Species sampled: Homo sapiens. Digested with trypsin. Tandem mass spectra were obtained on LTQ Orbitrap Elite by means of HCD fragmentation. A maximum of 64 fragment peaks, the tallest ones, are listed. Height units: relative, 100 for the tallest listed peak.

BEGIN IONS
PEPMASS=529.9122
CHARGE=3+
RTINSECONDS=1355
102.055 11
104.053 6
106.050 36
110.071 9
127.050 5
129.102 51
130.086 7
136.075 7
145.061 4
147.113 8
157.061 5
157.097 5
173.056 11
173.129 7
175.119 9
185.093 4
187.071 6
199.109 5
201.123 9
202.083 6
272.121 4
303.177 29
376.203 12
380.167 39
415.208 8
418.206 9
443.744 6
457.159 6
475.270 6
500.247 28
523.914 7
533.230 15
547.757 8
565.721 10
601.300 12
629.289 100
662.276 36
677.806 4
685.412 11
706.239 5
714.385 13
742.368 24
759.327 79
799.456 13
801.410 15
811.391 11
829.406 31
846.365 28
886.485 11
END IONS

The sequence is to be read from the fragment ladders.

The uncharged mass of the precursor at m/z 529.9122 (3+) is 1586.715 Da.

y series, C-terminal end first, starting from the mass of water plus a proton (19.018):
y1 175.119: +156.101 = R
y2 303.177: +128.058 = Q
y3 418.206: +115.029 = D
y4 533.230: +115.024 = D
y5 662.276: +129.046 = E
y6 759.327: +97.051 = P
y7 846.365: +87.038 = S
From the last y ion to the intact peptide (MH+): 741.36 = unidentified residues

Starting from a proton (1.007), the b series reads from the N-terminus:
b 500.247: +499.240 = unidentified residues
b 629.289: +129.042 = E
b 742.368: +113.079 = L/I
b 829.406: +87.038 = S

Putting the steps together: {499.240}ELSPEDDQR. This is not a full sequence. Leu and Ile weigh the same, so both are written L.

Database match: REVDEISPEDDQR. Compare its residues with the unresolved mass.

499.240: REVD, 499.239 by calculation
Calculated mass 1586.717 Da; observed 1586.715 Da.

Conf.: firm, 99%
Assigned peaks: {"b5": 629.29, "y6": 759.33, "y6++": 380.17, "y5": 662.28, "b7": 829.41, "y2": 303.18, "b4": 500.25, "y7": 846.37, "b6": 742.37, "a7": 801.41, "y4": 533.23, "b7-H2O": 811.39, "immonium E": 102.06, "y1": 175.12, "internal-IS": 201.12, "y3": 418.21, "b7++": 415.21, "internal-IS-CO": 173.13, "parent-H2O+++": 523.91, "internal-PEDD": 457.16, "internal-SP-CO": 157.10, "internal-SP": 185.09}